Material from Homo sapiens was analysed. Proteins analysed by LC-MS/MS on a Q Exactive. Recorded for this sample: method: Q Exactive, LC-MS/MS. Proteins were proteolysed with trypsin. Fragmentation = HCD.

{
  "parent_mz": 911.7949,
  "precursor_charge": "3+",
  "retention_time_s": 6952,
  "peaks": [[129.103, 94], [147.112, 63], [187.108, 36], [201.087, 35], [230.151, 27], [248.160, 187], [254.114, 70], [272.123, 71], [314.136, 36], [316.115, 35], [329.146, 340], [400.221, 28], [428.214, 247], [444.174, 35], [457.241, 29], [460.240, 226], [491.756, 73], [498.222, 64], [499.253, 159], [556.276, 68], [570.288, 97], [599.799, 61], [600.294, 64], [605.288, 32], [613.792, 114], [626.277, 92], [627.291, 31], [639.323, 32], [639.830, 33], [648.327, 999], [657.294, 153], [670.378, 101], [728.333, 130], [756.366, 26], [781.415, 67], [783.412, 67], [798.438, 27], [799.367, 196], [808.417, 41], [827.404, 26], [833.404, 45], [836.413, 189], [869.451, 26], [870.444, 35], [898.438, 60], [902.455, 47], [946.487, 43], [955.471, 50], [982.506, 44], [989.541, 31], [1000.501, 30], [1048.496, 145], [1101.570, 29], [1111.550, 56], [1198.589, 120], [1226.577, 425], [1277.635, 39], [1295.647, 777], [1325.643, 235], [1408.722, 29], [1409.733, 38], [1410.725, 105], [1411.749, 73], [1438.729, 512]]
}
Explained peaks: 648.327 y12++; 1295.647 y12+; 1438.729 b15+; 1226.577 b13+; 329.146 b4+; 428.214 b5+; 1325.643 b14+; 460.240 y4+; 248.160 y2+; 499.253 b6+; 1198.589 y11+; 613.792 b13++; 1410.725 a15+; 670.378 y6+; 570.288 b7+; 129.103 y1-H2O+; 626.277 internal-PPTSDQ; 491.756 b11++; 272.123 b3+; 254.114 b3-H2O+; 556.276 b12++; 783.412 b9+; 781.415 y7-NH3+; 498.222 internal-PPTSD; 147.112 y1+; 599.799 y11++; 1111.550 b12+; 902.455 b19-NH3++; 982.506 b11+; 1277.635 y12-H2O+; 1409.733 y13+ isotope; 314.136 internal-PDT; 201.087 b2+; 444.174 internal-QAED; 316.115 internal-AED; 639.830 y12-H2O++ isotope; 639.323 y12-H2O++; 1000.501 y9+; 1408.722 y13+; 400.221 a5+; 798.438 y7+; 230.151 y2-H2O+
Candidates, best first:
1. [Acetyl]-ASAGVAAGRQAEDVLPPTSDQPLPDTK	very high
Modifications: acetylation on the N-terminus; Elemental formula: C116H189N33O43; Matched intensity: 80%; Protein's organism: Homo sapiens; Residues the ladder does not order: A1-S2, G8-R9, Q10-A11, P17-T18, S19-D20, P22-L23, P24-D25